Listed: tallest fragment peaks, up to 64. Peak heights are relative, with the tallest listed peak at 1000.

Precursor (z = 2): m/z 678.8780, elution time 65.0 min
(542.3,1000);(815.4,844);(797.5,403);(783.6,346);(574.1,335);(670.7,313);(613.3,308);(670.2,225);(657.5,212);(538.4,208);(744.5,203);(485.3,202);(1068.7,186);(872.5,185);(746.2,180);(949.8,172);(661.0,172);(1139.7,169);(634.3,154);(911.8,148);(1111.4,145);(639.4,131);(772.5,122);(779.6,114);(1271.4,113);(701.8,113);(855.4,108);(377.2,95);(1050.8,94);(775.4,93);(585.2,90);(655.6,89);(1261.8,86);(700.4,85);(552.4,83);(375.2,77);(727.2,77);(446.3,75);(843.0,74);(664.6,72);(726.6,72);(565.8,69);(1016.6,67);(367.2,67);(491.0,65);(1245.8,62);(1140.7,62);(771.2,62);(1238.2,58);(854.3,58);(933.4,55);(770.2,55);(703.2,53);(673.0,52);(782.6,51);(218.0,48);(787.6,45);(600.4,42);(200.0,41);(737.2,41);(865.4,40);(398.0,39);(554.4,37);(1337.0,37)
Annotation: 542.3 [y6] | 613.3 [y7 +A] | 783.6 [y9 +GL] | 911.8 [y11 +GA] | 446.3 [b5] | 574.1 [b7 +GA] | 744.5 [b9 +GL] | 815.4 [b10 +A] | 872.5 [b11 +G] | 1068.7 [b13 +PV] | 1139.7 [b14 +A] | 200.0 [y2-H2O] | 797.5 [b10-H2O] | 485.3 [y5 or b6-H2O] | 670.2 [precursor-H2O++] | 1140.7 [b14 13C]
Candidate peptides:
1) SASTVGAGLAGPVAAK 99%
PTMs: none
Elemental formula: C58H101N17O20
Share of listed intensity explained: 52%
Protein match: Electron transfer flavoprotein, subunit alpha (etfA4, A0A975GTE5)
Residues: 75-90
Neutral mass: 1355.741 Da

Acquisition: Taxonomy: Desulfonema magnum str. Montpellier. Sample details: material: cells; medium: p-cresol; extract: whole-cell lysate, in-solution tryptic digest (shotgun). The sample was digested using trypsin. Instrument | Bruker Daltonics amaZon series. Expect fragment mass errors of up to 0.5 m/z.